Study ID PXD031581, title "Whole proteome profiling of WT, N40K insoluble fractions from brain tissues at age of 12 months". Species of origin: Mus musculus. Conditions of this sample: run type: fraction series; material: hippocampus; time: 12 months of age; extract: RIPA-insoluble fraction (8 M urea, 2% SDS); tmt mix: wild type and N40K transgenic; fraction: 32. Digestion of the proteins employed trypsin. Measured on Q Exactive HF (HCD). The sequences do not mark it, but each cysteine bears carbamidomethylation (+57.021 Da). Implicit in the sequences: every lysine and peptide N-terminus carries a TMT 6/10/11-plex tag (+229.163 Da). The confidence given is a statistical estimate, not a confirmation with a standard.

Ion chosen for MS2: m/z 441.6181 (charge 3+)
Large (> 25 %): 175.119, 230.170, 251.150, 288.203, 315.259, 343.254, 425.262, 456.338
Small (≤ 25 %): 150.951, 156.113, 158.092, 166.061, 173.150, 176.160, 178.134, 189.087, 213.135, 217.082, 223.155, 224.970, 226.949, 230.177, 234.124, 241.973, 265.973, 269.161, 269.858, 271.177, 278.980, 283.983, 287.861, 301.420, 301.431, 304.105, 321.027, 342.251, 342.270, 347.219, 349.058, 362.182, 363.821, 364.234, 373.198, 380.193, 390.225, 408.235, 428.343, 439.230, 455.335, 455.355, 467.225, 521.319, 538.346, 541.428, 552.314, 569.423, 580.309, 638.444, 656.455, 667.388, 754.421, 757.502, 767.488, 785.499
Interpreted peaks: 175.12 [y1], 288.20 [y2], 425.26 [y3], 213.14 [y3++], 538.35 [y4], 667.39 [y5], 754.42 [y6], 343.25 [b1], 456.34 [b2], 569.42 [b3], 656.46 [b4], 785.50 [b5], 158.09 [y1-NH3], 271.18 [y2-NH3], 408.24 [y3-NH3], 521.32 [y4-NH3], 638.44 [b4-H2O], 767.49 [b5-H2O], 315.26 [a1], 428.34 [a2], 541.43 [a3], 757.50 [a5], 189.09 [internal SE-CO], 217.08 [internal SE], 223.16 [internal LH-CO], 251.15 [internal LH], 362.18 [internal ELH-H2O], 364.23 [internal LHL], 380.19 [internal ELH], 467.23 [internal SELH], 230.17 [tag ion]
Possible identities: {"LLISELHLR": "99%"}
Molecular formula: C58[13C]4H108N15[15N]O15 | Monoisotopic mass: 1321.8285 Da | Error: +3.0 ppm | Share of listed intensity explained: 82% | Protein: Membrane-associated phosphatidylinositol transfer protein 2 (Pitpnm2, Q6ZPQ6) | Location: 1181-1189 | Organism: Mus musculus